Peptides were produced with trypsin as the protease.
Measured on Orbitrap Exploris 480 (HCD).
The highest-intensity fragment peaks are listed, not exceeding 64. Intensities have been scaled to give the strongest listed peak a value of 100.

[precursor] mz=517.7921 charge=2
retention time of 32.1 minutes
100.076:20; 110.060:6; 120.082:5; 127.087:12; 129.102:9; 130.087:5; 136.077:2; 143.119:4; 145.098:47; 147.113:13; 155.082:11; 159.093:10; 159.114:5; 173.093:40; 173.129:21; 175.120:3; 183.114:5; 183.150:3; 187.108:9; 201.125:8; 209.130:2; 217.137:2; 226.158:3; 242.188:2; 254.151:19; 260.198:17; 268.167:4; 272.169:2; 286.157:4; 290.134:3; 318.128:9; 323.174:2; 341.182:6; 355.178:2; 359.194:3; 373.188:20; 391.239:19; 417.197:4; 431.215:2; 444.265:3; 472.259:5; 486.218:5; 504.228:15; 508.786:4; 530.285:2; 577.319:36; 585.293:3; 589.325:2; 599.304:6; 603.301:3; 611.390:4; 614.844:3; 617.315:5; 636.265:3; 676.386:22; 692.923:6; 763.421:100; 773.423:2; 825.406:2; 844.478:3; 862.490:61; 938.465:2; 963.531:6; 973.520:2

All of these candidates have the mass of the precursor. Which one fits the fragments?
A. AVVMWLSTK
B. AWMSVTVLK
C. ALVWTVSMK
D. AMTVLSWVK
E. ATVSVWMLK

E, ATVSVWMLK. Looking at matched b and y ions, we get 2 for A, 3 for B, 2 for C, 2 for D and 10 for E.

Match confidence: 0.99
Assignments: y1-H2O+ = 129.102, y1-NH3+ = 130.087, a2+ = 145.098, y1+ = 147.113, b2-H2O+ = 155.082, immonium W = 159.093, internal VS-CO = 159.114, b2+ = 173.093, internal TV-CO = 173.129, internal TV-H2O = 183.114, internal VS = 187.108, internal TV = 201.125, y2-H2O+ = 242.188, b3-H2O+ = 254.151, y2+ = 260.198, internal VW = 286.157, internal WM-CO = 290.134, internal WM = 318.128, b4-H2O+ = 341.182, internal SVW-H2O = 355.178, b4+ = 359.194, internal SVW = 373.188, y3+ = 391.239, internal VWM = 417.197, internal WML = 431.215, internal VSVW = 472.259, internal SVWM = 504.228, precursor-H2O++ = 508.786, internal VWML = 530.285, y4+ = 577.319, y5+ = 676.386, y6+ = 763.421, y7-H2O+ = 844.478, y7+ = 862.490, y8+ = 963.531